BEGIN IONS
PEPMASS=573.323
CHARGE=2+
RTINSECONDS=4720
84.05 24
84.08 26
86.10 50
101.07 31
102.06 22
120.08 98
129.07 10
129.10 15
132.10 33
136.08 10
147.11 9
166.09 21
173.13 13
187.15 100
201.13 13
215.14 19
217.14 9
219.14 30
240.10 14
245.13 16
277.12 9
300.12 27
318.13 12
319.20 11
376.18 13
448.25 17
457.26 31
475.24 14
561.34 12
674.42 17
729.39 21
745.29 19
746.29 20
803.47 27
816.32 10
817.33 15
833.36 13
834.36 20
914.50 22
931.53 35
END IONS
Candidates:
- TLQELLEATK, probability 0.99
Calculated monoisotopic mass: 1144.6340 Da | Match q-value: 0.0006 | Precursor neutral mass: 1144.631 Da | Order taken from the database: T1-L2, A8-T9
Assigned peaks: y1 (147.11), y3 (319.20), y4 (448.25), y5 (561.34), y6 (674.42), y7 (803.47), y8 (931.53), b2 (215.14), y1-H2O (129.10), y8-NH3 (914.50), y8-H2O++ (457.26), a2 (187.15), immonium E-H2O (84.05), immonium K-NH3 (84.08), immonium L/I (86.10), immonium Q (101.07), immonium E (102.06)

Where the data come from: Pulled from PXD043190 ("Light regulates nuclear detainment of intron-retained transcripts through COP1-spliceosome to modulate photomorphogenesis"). The biological material was derived from Arabidopsis thaliana. The sample: genotype: DCS2 overexpression (YFP tag); treatment: immunoprecipitation bait DCS2 (YFP tag). Digestion enzyme: trypsin. Instrument = Orbitrap Fusion; fragmentation = HCD.